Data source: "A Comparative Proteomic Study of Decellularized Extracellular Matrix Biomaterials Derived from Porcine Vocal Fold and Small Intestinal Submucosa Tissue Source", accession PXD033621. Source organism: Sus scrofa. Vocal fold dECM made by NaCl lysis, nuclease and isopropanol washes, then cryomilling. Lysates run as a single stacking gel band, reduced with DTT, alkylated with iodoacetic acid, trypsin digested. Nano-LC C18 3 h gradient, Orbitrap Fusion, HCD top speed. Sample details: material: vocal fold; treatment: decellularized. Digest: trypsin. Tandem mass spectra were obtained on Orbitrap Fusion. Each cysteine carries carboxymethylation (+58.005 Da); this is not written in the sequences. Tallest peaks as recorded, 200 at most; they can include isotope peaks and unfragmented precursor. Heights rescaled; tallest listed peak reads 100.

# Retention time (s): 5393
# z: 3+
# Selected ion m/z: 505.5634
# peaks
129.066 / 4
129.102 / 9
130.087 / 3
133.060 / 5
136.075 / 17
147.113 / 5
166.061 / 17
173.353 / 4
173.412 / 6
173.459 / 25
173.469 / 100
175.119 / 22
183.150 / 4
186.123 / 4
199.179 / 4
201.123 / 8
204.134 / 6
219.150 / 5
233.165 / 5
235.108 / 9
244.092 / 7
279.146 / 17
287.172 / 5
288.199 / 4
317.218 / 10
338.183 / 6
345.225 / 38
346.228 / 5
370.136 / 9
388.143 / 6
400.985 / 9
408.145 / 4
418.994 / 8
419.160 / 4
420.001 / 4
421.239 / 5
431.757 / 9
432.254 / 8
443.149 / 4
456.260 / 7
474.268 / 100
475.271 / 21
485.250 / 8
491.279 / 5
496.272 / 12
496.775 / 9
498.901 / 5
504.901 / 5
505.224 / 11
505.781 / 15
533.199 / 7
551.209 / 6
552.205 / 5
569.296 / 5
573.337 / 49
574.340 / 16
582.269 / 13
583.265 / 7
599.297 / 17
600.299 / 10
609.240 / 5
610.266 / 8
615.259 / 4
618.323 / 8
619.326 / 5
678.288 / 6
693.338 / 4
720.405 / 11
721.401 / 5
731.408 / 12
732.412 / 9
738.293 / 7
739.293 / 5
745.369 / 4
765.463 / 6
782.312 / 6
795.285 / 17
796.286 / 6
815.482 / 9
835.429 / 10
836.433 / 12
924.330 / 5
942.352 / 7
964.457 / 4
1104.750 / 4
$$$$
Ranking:
- DQGSYEDFVEGLR (confidence 99%)
PTMs: none
Chemical formula: C65H95N17O25
Bonds covered: 10 of 12
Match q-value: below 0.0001
Residues the ladder does not order: D1-Q2, G3-S4
Peaks accounted for: 136.075 is immonium Y; 175.119 is y1+; 244.092 is b2+; 287.172 is y5++; 288.199 is y2+; 345.225 is y3+; 346.228 is y3+ iso1; 370.136 is b4-H2O+; 388.143 is b4+; 456.260 is y4-H2O+; 474.268 is y4+; 475.271 is y4+ iso1; 533.199 is b5-H2O+; 551.209 is b5+; 573.337 is y5+; 574.340 is y5+ iso1; 720.405 is y6+; 795.285 is b7+; 796.286 is b7+ iso1; 835.429 is y7+; 924.330 is b8-H2O+; 942.352 is b8+